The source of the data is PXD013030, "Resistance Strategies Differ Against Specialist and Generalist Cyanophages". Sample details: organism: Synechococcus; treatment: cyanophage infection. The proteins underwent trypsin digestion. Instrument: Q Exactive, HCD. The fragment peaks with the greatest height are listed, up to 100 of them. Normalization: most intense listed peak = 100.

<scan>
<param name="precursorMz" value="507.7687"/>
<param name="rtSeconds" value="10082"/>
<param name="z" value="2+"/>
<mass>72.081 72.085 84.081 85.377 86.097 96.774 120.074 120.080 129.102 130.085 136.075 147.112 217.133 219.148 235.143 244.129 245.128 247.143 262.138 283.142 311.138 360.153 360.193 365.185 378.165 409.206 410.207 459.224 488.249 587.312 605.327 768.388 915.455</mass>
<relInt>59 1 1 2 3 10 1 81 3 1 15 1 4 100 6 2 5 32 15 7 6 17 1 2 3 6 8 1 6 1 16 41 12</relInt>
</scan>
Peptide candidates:
* VFYVPFDK, 99%
Molecular formula: C52H71N9O12
Theoretical neutral mass: 1013.5222 Da
Precursor neutral mass: 1013.523 Da
Peak annotations:
mz,ion
147.112,y(1)
262.138,y(2)
409.206,y(3)
605.327,y(5)
768.388,y(6)
915.455,y(7)
247.143,b(2)
410.207,b(3)
129.102,y(1)-H2O
130.085,y(1)-NH3
244.129,y(2)-H2O
488.249,y(4)-H2O
587.312,y(5)-H2O
219.148,a(2)
217.133,int(PF-CO)
245.128,int(PF)
283.142,int(FY-CO)
311.138,int(FY)
360.153,int(PFD)
360.193,int(YVP)
459.224,int(VPFD)
72.081,V immonium
84.081,K-NH3 immonium
120.080,F immonium
136.075,Y immonium